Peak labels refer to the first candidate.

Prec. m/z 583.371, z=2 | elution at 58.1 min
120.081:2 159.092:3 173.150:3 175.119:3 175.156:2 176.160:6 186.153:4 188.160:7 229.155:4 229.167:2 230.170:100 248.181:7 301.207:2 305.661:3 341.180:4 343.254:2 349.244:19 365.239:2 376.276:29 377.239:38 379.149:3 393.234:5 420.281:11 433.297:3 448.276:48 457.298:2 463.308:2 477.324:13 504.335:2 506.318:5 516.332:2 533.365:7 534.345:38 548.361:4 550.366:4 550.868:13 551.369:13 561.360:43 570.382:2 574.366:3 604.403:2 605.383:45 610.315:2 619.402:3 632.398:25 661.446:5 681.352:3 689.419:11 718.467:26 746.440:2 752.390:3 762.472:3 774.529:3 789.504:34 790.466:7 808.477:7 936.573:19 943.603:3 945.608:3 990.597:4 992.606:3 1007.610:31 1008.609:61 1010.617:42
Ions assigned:
ion	m/z
y1	376.28
y2	477.32
y3	534.35
y4	605.38
y5	718.47
y6	789.50
b1	377.24
b2	448.28
b3	561.36
b4	632.40
b5	689.42
b6	790.47
y3-H2O	516.33
a1	349.24
a2	420.28
a3	533.37
a4	604.40
a6	762.47
precursor-H2O++	574.37
Imm-F	120.08
whole tag	230.17
Sequence: [TMT6plex]-FALAGTK[TMT6plex], probability 99%
Molecular formula: C49[13C]8H94N10[15N]2O13; Explained intensity: 62%; Bond coverage: 6 of 6; Species: Drosophila melanogaster; Residues the ladder does not order: none

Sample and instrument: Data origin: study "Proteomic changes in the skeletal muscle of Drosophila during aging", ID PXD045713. Species sampled: Drosophila melanogaster. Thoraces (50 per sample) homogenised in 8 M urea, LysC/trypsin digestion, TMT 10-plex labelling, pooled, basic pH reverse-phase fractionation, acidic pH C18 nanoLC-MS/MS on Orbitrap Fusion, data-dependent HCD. Digest: trypsin. Mass spectrometer Orbitrap Fusion, fragmentation HCD.